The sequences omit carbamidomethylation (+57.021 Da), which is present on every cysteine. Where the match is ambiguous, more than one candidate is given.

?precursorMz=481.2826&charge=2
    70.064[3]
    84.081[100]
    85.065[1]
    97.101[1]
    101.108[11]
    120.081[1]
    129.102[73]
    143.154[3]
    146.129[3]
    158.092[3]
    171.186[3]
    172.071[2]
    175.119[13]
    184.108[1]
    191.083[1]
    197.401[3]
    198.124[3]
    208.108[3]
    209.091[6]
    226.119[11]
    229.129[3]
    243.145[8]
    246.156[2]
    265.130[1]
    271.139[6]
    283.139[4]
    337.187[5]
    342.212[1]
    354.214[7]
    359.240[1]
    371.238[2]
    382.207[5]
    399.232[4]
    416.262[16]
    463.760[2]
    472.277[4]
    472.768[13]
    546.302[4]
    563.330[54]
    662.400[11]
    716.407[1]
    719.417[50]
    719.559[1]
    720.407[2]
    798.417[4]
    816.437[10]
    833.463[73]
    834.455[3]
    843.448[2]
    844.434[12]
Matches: {"KNGVFGLAR": "99%"}
Molecular formula: C43H72N14O11
Calculated mass: 960.5505 Da
Mass error: +0.2 ppm
Bonds covered: 8 of 8
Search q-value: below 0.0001
From protein: Phosphoglucomutase (SMACR_04221, A0A8S8ZTC5)
Residues: 315-323
Species: Sordaria macrospora
Order taken from the database: none
Peak identities: immonium K-NH3 (84.081), a1 (101.108), immonium F (120.081), y1-NH3 (158.092), internal-NG (172.071), y1 (175.119), b2-NH3 (226.119), y2-NH3 (229.129), b2 (243.145), y2 (246.156), internal-NGV (271.139), b3-NH3 (283.139), y3-NH3 (342.212), y3 (359.240), a4 (371.238), b4-NH3 (382.207), b4 (399.232), y4 (416.262), p-H2O++ (472.277), p-NH3++ (472.768), b5 (546.302), y5 (563.330), y6 (662.400), b7 (716.407), y7 (719.417), y8-NH3 (816.437), y8 (833.463)

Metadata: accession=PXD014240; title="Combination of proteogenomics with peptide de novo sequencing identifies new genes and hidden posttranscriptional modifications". The sample analysed here came from Sordaria macrospora. Sample details: strain: R19027 (wild type); genotype: wild type; genome: PRJNA391581; material: mycelium; time: 7 days; medium: BMM liquid medium; method: trypsin digestion, pH 8. enzyme=trypsin.